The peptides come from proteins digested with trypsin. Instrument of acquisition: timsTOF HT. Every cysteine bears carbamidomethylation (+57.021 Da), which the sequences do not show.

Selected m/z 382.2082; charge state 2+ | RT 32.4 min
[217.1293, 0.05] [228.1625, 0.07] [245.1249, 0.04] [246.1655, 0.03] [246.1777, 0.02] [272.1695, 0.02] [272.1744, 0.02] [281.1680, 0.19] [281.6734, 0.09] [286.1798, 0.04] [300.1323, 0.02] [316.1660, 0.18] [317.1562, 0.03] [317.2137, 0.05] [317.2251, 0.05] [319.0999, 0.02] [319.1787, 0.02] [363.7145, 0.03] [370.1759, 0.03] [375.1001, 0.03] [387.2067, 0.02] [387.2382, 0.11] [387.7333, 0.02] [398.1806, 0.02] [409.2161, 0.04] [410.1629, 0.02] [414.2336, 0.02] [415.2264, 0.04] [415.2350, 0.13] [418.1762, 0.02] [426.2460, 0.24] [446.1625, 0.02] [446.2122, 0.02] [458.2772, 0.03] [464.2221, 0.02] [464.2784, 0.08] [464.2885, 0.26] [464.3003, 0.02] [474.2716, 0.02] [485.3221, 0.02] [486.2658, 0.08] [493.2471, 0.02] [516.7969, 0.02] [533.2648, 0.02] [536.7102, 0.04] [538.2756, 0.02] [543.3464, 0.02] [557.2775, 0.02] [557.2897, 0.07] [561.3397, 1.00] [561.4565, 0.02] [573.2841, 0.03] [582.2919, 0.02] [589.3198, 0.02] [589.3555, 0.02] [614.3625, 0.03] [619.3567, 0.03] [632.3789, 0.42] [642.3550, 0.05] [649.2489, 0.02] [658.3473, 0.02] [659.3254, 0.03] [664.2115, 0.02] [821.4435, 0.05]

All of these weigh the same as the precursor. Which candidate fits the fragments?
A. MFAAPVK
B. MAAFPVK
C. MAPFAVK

C, which is MAPFAVK. How many b and y ions does each candidate match? 2 for A, 4 for B and 7 for C.

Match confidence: fairly high
Matched peaks:
y2	246.1777
y3	317.2137
y4	464.2885
y5	561.3397
y5²⁺	281.1680
y6	632.3789
b3	300.1323
internal PF-CO	217.1293
internal PF	245.1249
internal PFAV	415.2264